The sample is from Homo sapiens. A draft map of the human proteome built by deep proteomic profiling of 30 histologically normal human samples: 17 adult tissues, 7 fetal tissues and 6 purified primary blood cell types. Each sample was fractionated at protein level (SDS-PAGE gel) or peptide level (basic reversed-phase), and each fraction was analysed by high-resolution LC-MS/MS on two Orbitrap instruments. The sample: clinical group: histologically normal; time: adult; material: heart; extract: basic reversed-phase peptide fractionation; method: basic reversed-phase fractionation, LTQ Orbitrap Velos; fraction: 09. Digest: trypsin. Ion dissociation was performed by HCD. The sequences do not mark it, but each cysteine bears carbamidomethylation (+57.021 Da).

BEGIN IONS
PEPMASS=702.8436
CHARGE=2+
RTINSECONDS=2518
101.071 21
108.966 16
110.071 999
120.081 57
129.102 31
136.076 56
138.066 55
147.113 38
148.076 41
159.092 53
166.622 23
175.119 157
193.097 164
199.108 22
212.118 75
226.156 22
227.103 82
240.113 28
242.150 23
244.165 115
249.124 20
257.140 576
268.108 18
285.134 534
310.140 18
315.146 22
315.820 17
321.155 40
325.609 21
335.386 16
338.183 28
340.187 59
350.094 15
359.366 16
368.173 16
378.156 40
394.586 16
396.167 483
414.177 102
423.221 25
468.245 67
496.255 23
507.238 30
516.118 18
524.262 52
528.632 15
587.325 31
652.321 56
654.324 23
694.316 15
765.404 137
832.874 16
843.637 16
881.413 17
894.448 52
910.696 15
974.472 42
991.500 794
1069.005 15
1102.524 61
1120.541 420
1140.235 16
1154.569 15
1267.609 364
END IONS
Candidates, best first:
- HFQ[Deamidated]PEIQWYR, probability 0.99
Modified residues: deamidation on Q3
Molecular formula: C67H89N17O17
Calculated monoisotopic mass: 1403.6622 Da
Mass error: +7.4 ppm
Matched intensity: 85%
Neutral mass: 1403.673 Da
Fragment assignments: 110.07 = Imm-H | 991.50 = y7 | 257.14 = a2 | 285.13 = b2 | 396.17 = b3-H2O | 1120.54 = y8 | 1267.61 = y9 | 175.12 = y1 | 765.40 = y5 | 414.18 = b3 | 227.10 = int(Q[Deamidated]P) | 468.25 = int(PEIQ) | 1102.52 = y8-H2O | 340.19 = int(PEI) | 120.08 = Imm-F | 136.08 = Imm-Y | 652.32 = y4 | 159.09 = Imm-W | 524.26 = y3 | 894.45 = y6 | 974.47 = y7-NH3 | 321.16 = y2-NH3 | 507.24 = y3-NH3 | 338.18 = y2 | 242.15 = int(IQ) | 654.32 = int(PEIQW) | 496.26 = y7++ | 315.15 = int(QW) | 199.11 = int(Q[Deamidated]P-CO) | 101.07 = Imm-Q | 881.41 = b7 | 368.17 = b6-H2O++